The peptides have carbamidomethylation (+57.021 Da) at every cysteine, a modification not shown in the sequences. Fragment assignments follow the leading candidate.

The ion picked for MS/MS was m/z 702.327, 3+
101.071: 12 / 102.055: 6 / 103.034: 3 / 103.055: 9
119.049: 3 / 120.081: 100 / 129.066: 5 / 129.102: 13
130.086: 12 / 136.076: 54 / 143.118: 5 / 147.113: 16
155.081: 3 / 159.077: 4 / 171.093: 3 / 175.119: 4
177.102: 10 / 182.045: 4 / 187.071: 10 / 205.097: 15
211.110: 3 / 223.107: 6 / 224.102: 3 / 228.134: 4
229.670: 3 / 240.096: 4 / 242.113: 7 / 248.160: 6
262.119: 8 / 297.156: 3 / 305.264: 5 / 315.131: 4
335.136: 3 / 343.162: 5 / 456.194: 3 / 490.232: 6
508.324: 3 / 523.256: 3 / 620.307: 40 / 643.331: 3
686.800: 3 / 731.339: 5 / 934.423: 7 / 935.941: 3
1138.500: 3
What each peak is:
147.113,y1 +K
248.160,y2 +T
523.256,y5 +GSM
620.307,y6 +P
934.423,y9 +GEQ
1138.500,y11 +GF
205.097,b2 +FG
262.119,b3 +G
490.232,b5 +LD
129.102,y1-H2O
130.086,y1-NH3
731.339,y7-NH3
177.102,a2
129.066,internal-GA
155.081,internal-PG
159.077,internal-AS
187.071,internal-GE
224.102,internal-PGS-H2O
228.134,internal-GGL
242.113,internal-PGS
315.131,internal-GEQ
343.162,internal-GGLD
101.071,imm Q
102.055,imm E
120.081,imm F
136.076,imm Y
Best candidate: FGGLDVGASYGFGEQPGSMTK (highly likely, 90%)
Monoisotopic mass: 2103.9572 Da
Explained intensity: 83%
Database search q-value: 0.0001
From protein: Porin (H16_A0083, Q0KFI6)
Species: Cupriavidus necator
Precursor neutral mass: 2103.959 Da

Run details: Organism(s): Cupriavidus necator H16. Sample conditions: strain: Re2058/pCB113 (derived from H16); material: promoter pull-down eluate from crude protein extract; medium: mineral salts medium with canola oil and urea; treatment: promoter DNA pull-down. Digestion of the proteins employed trypsin. Source instrument: Q Exactive HF. These are deconvoluted peaks, so an ion of higher charge, the precursor included, can appear at its 1+ m/z.